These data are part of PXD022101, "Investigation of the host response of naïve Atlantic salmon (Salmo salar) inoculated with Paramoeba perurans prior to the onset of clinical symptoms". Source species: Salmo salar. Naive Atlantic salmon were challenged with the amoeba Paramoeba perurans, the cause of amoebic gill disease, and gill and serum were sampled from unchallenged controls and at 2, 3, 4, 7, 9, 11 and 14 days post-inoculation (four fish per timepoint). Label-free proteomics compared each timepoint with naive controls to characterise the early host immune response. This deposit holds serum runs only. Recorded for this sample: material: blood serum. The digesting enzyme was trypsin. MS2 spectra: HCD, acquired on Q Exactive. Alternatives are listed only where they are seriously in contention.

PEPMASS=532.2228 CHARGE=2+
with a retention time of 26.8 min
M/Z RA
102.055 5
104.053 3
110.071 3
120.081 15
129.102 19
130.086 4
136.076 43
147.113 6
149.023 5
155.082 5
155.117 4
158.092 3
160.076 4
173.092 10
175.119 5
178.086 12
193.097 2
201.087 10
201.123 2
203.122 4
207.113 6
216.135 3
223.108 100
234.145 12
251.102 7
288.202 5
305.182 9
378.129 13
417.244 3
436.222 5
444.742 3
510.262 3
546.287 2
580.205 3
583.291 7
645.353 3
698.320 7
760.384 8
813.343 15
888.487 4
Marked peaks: [(147.113, "y1 +K"), (234.145, "y2 +S"), (305.182, "y3 +A"), (436.222, "y4 +M"), (583.291, "y5 +F"), (698.320, "y6 +D"), (813.343, "y7 +D"), (251.102, "b2 +SY"), (129.102, "y1-H2O"), (130.086, "y1-NH3"), (216.135, "y2-H2O"), (223.108, "a2"), (378.129, "DDF internal"), (104.053, "imm(M)"), (120.081, "imm(F)"), (136.076, "imm(Y)")]
Call: SYDDFMASK (99%)
Modifications: none
Elemental formula: C46H66N10O17S
Explained intensity: 71%
Cleavages seen: 7 of 8
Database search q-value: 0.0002
Protein: Olfactomedin-4 (si:ch211-194m7.8, A0A1S3KM81)
Residues: 251-259
Species: Salmo salar
Observed mass: 1062.431 Da